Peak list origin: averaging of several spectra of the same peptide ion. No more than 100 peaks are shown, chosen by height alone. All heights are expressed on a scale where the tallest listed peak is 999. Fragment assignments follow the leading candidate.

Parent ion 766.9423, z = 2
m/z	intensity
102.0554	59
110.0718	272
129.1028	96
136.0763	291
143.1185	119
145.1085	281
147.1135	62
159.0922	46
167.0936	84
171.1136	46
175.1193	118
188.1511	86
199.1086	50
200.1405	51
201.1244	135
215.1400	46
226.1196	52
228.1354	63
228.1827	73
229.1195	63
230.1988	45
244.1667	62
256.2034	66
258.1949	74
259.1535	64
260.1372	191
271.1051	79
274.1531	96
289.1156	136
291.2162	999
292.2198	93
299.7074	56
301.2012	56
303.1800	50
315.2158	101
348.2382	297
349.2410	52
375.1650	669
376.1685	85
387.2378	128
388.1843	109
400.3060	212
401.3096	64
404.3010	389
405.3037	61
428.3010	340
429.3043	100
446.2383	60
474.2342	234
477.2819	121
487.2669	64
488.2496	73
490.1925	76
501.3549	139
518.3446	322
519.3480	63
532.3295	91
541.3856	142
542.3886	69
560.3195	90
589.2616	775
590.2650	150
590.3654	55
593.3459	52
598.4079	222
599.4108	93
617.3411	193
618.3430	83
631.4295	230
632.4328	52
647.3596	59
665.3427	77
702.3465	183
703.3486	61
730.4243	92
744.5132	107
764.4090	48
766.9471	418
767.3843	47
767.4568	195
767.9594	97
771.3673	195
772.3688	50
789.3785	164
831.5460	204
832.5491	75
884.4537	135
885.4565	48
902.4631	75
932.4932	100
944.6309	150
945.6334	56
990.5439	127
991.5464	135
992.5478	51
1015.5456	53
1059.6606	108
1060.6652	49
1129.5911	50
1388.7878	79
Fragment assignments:
m/z 291.2162: y1
m/z 404.3010: y2
m/z 518.3446: y3
m/z 631.4295: y4
m/z 744.5132: y5
m/z 831.5460: y6
m/z 944.6309: y7
m/z 1059.6606: y8
m/z 260.1372: b1
m/z 375.1650: b2
m/z 474.2342: b3
m/z 589.2616: b4
m/z 702.3465: b5
m/z 789.3785: b6
m/z 902.4631: b7
m/z 1015.5456: b8
m/z 1129.5911: b9
m/z 771.3673: b6-18
m/z 884.4537: b7-18
m/z 446.2383: a3
m/z 766.9471: parent^2
m/z 200.1405: int LN-28
m/z 201.1244: int LS
m/z 228.1354: int LN
m/z 229.1195: int DL
m/z 145.1085: intact tag
m/z 292.2198: y1 isotope
m/z 376.1685: b2 isotope
m/z 405.3037: y2 isotope
m/z 519.3480: y3 isotope
m/z 590.2650: b4 isotope
m/z 632.4328: y4 isotope
m/z 703.3486: b5 isotope
m/z 767.4568: parent^2 isotope
m/z 767.9594: parent^2 2nd isotope
m/z 772.3688: b6-18 isotope
m/z 832.5491: y6 isotope
m/z 885.4565: b7-18 isotope
m/z 945.6334: y7 isotope
m/z 1060.6652: y8 isotope
Top candidate: [iTRAQ4plex]-DDVDLSLLNIK[iTRAQ4plex] (high, 99%)
Modified residues: an iTRAQ 4-plex tag on the N-terminus and an iTRAQ 4-plex tag on K11; Elemental formula: C62[13C]6H117N15[15N]2O22; Explained intensity: 55%; Order not shown by the fragments: none

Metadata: Taxon: Plasmodium falciparum. Fragmentation: HCD.